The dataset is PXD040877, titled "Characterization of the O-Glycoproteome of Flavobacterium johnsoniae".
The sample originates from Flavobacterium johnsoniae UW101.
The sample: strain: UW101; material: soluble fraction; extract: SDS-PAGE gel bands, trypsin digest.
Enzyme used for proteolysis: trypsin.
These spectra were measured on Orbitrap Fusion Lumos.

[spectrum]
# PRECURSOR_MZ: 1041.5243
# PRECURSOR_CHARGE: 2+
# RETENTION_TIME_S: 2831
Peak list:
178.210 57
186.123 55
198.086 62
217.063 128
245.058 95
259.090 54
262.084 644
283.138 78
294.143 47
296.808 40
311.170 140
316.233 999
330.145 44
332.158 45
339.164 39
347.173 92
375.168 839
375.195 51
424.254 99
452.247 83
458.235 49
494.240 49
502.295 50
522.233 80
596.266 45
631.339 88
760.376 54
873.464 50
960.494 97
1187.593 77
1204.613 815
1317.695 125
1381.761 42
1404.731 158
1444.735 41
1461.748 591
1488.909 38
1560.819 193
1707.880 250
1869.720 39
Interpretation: M[+15.9949]NIFVGSLPFSIEEADLR[+28.0313], 90%
Elemental formula: C94H148N22O29S; Monoisotopic mass: 2081.0503 Da; Error: -7.8 ppm; Explained intensity: 87%; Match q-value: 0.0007; Protein match: RNP-1 like RNA-binding protein (Fjoh_1303, A5FKE1); Taxon: Flavobacterium johnsoniae; Measured neutral mass: 2081.034 Da; Order taken from the database: M1-N2, P9-F10, A15-D16, L17-R18
Marked peaks: 316.233 (y2) | 502.295 (y4) | 631.339 (y5) | 760.376 (y6) | 873.464 (y7) | 960.494 (y8) | 1204.613 (y10) | 1317.695 (y11) | 1404.731 (y12) | 1461.748 (y13) | 1560.819 (y14) | 1707.880 (y15) | 262.084 (b2) | 375.168 (b3) | 522.233 (b4) | 186.123 (y1-NH3) | 1187.593 (y10-NH3) | 1444.735 (y13-NH3) | 198.086 (b2-CH4SO) | 245.058 (b2-NH3) | 311.170 (b3-CH4SO) | 458.235 (b4-CH4SO) | 347.173 (a3) | 494.240 (a4) | 259.090 (internal EE) | 332.158 (internal PFS)